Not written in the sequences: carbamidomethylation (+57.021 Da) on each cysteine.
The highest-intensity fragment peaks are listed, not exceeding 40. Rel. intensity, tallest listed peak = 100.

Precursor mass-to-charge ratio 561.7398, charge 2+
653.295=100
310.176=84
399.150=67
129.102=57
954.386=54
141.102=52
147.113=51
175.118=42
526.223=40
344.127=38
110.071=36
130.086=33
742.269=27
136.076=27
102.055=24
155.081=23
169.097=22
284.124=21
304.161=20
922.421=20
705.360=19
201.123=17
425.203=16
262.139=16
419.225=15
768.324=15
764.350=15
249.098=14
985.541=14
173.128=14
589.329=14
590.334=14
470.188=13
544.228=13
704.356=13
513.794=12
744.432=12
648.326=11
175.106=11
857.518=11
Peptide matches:
  APGEDPMDYK | fairly confident, 90%
Modified residues: none
Formula: C48H71N11O18S
Theoretical neutral mass: 1121.4699 Da
Precursor error: -4.3 ppm
Matched intensity: 66%
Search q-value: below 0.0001
Protein match: RAC-beta serine/threonine-protein kinase (AKT2, P31751)
Taxon: Homo sapiens
Residues the ladder does not order: G3-E4, P6-M7
Fragment assignments: immonium E 102.055; y(1)-18 129.102; y(1)-17 130.086; immonium Y 136.076; a(2) 141.102; y(1) 147.113; PG internal 155.081; b(2) 169.097; PGE internal 284.124; y(2) 310.176; DPM internal 344.127; PGED internal 399.150; y(3) 425.203; b(5) 470.188; y(9)^2+ 526.223; y(5) 653.295; y(6) 768.324; y(8) 954.386

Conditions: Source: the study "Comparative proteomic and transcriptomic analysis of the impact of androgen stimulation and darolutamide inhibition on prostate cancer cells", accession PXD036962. The sample was prepared from Homo sapiens. Proteins were digested with trypsin. Which instrument and fragmentation? Q Exactive Plus and HCD.